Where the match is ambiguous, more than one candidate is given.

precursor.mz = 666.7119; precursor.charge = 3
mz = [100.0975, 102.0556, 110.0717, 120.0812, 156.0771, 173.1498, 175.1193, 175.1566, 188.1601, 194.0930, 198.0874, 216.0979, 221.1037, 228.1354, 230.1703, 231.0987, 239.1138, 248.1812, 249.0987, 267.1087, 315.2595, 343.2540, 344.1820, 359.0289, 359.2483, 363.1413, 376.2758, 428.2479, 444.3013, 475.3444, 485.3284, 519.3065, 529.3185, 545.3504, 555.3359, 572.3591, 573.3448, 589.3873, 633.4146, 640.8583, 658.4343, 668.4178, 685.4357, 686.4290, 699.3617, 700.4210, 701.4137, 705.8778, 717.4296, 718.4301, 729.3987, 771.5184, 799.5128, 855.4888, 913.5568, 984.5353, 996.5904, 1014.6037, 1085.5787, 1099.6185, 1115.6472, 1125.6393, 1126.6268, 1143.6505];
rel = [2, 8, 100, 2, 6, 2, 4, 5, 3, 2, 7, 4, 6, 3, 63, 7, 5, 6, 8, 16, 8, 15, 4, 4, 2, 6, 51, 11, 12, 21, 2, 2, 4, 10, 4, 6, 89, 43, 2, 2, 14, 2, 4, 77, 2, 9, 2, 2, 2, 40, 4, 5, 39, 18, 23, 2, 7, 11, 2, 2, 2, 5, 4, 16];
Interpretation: [+229.1629]-LTEIINTEHENVK[+229.1629]
Estimated probability: 0.99
PTMs: a TMT 6/10/11-plex tag on the N-terminus and a TMT 6/10/11-plex tag on K13; Precursor mass error: -3.0 ppm; Cleavages seen: 12 of 12; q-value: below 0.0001; Observed mass: 1997.114 Da
Fragment matches:
- 376.28: y1
- 475.34: y2
- 589.39: y3
- 718.43: y4
- 855.49: y5
- 428.25: y5^2+
- 984.54: y6
- 1085.58: y7
- 343.25: b1
- 444.30: b2
- 573.34: b3
- 686.43: b4
- 799.51: b5
- 913.56: b6
- 1014.60: b7
- 1143.65: b8
- 640.86: b9^2+
- 359.25: y1-NH3
- 572.36: y3-NH3
- 700.42: y4-H2O
- 555.34: b3-H2O
- 668.42: b4-H2O
- 996.59: b7-H2O
- 1125.64: b8-H2O
- 1126.63: b8-NH3
- 315.26: a1
- 545.35: a3
- 658.43: a4
- 771.52: a5
- 1115.65: a8
- 198.09: internal NT-H2O
- 216.10: internal NT
- 228.14: internal IN
- 231.10: internal TE
- 239.11: internal EH-CO
- 249.10: internal EH-H2O
- 267.11: internal EH
- 344.18: internal TEI
- 102.06: imm. E
- 110.07: imm. H
- 230.17: tag ion

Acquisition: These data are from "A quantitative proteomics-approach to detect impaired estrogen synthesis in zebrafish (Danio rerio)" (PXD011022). The sample analysed here came from Danio rerio. Sample details: material: testis; time: 21 days exposure. The enzyme used for digestion was trypsin. Recorded on Q Exactive.